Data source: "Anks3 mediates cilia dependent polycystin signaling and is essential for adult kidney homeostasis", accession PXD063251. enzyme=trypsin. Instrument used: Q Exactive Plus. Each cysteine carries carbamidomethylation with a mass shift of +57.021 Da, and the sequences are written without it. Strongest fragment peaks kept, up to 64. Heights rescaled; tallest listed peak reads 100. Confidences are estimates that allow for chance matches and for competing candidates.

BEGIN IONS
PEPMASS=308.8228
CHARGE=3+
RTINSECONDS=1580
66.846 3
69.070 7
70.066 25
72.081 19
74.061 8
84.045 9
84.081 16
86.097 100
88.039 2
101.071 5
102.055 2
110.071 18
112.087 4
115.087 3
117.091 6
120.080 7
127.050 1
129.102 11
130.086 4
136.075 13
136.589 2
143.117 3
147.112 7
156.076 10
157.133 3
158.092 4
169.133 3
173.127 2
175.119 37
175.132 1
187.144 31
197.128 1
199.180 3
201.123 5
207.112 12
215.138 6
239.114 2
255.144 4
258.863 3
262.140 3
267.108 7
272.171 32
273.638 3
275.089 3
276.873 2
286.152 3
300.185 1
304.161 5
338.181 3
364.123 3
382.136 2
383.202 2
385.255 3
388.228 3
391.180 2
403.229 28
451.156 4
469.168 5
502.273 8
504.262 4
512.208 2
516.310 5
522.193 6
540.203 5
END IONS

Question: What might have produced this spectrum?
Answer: HEDSAIPR
Est. probability: 99%

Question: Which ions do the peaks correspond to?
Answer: P immonium = 70.07, E-H2O immonium = 84.05, L/I immonium = 86.10, D immonium = 88.04, E immonium = 102.06, H immonium = 110.07, R-NH3 immonium = 112.09, y2 2+ = 136.59, y1-NH3 = 158.09, y1 = 175.12, a2 = 239.11, y2-NH3 = 255.14, b2 = 267.11, y2 = 272.17, b3-H2O = 364.12, b3 = 382.14, y3 = 385.26, b4-H2O = 451.16, b4 = 469.17, a5 = 512.21, b5-H2O = 522.19, b5 = 540.20

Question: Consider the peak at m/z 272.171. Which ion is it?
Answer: m/z 272.171 represents y2, namely the last 2 residues (PR), charge 1+.

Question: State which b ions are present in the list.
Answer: b2, b3, b4 and b5.

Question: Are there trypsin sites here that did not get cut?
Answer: No, none.

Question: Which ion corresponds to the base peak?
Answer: Assignment for m/z 86.097: L/I immonium, i.e. the immonium ion of leucine or isoleucine.